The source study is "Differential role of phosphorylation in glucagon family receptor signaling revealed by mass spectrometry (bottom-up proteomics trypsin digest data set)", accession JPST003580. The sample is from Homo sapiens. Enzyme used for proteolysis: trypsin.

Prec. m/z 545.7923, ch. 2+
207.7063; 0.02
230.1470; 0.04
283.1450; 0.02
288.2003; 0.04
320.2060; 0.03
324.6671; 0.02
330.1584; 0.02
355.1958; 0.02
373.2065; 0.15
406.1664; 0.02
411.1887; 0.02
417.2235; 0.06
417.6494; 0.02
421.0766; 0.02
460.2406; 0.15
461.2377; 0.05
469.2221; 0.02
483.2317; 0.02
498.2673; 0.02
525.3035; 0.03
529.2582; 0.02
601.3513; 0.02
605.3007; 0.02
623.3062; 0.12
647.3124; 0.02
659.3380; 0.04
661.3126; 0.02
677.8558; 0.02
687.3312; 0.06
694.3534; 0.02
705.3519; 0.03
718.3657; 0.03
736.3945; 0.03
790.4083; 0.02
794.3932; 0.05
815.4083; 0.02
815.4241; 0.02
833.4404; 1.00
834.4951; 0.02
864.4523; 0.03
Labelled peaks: 373.2065 (y3 +PEK); 460.2406 (y4 +S); 623.3062 (y5 +Y); 736.3945 (y6 +I); 833.4404 (y7 +P); 417.2235 (y7++); 355.1958 (b3 +[Carbamidomethyl]-SLP); 718.3657 (b6 +IYS); 815.4241 (b7 +P); 605.3007 (y5-H2O); 230.1470 (a2); 461.2377 (int(PIYS)); 687.3312 (int(PIYSPE))
Top hit: [Carbamidomethyl]-SLPIYSPEK (0.75) / none of these (0.25)